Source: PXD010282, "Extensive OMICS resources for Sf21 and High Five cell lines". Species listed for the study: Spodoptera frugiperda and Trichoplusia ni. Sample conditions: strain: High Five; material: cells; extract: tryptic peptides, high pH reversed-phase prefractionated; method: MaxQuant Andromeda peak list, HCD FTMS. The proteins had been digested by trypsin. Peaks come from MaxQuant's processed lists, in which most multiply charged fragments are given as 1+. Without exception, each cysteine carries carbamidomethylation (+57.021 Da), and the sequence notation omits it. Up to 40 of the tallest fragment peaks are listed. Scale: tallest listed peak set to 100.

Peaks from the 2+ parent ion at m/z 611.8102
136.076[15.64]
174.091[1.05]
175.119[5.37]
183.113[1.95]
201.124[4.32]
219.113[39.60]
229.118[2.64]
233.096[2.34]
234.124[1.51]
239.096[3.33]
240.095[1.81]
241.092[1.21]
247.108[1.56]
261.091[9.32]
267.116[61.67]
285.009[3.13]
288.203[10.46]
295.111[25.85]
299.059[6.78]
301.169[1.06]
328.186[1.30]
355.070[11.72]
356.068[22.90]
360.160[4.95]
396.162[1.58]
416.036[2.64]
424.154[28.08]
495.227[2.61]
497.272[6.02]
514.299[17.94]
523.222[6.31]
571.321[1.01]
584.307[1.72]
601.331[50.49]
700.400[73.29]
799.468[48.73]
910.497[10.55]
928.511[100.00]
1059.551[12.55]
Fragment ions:
imm. Y: 136.076
y1+: 175.119
internal EV-CO: 201.124
internal EV: 229.118
internal ME-CO: 233.096
internal ME: 261.091
a2+: 267.116
y2+: 288.203
b2+: 295.111
y5++: 301.169
internal EVV: 328.186
internal MEV: 360.160
a3+: 396.162
b3+: 424.154
a4+: 495.227
y4-NH3+: 497.272
y4+: 514.299
b4+: 523.222
y5-NH3+: 584.307
y5+: 601.331
y6+: 700.400
y7+: 799.468
y8-H2O+: 910.497
y8+: 928.511
y9+: 1059.551
Top candidate: YMEVVSPELR
Posterior probability: 0.99
Formula: C54H87N13O17S
Theoretical neutral mass: 1221.6064 Da
Share of listed intensity explained: 83%
Bonds covered: 8 of 9
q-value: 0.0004
Order not fixed by the main ion series: P7-E8